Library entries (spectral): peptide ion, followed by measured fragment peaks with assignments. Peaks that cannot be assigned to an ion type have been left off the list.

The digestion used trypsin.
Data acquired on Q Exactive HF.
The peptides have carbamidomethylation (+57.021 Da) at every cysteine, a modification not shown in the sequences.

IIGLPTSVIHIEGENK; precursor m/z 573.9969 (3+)
> 129.1026|21 y1-H2O
> 130.0867|9 y1-NH3
> 143.1182|21 int(IG-CO)
> 147.1131|12 y1
> 171.1132|25 int(IG)
> 181.0973|6 int(PT-H2O)
> 183.1493|4 int(LP-CO)
> 187.1080|2 int(SV)
> 199.1082|16 int(PT)
> 199.1809|100 a2
> 211.1444|4 int(LP)
> 223.1563|2 int(IH-CO)
> 227.1757|34 b2
> 244.1298|6 y2-NH3
> 251.1500|7 int(IH)
> 261.1561|16 y2
> 268.1294|14 int(PTS-H2O)
> 268.1651|3 int(GLP)
> 270.1446|2 int(TSV-H2O)
> 284.1972|50 b3
> 286.1391|8 int(PTS)
> 288.1562|2 int(TSV)
> 385.2088|13 int(PTSV)
> 413.7075|4 y7++
> 437.2526|2 int(SVIH)
> 447.2213|10 y4
> 493.2795|2 int(IHIE)
> 498.2944|6 int(PTSVI)
> 558.2565|2 y5-H2O
> 563.3003|7 y10++
> 576.2631|13 y5
> 613.8221|7 y11++
> 635.3513|8 int(PTSVIH)
> 653.3440|6 y12-H2O++
> 662.3508|42 y12++
> 689.3483|14 y6
> 747.4057|2 y14++
> 808.4005|2 y7-H2O
> 826.4065|28 y7
> 921.4808|2 y8-H2O
> 922.4720|2 y8-NH3
> 939.4919|17 y8
> 1038.5610|6 y9
> 1108.5759|2 y10-NH3
> 1125.5925|12 y10
> 1226.6427|8 y11
> 1323.6942|8 y12
P(correct): 99%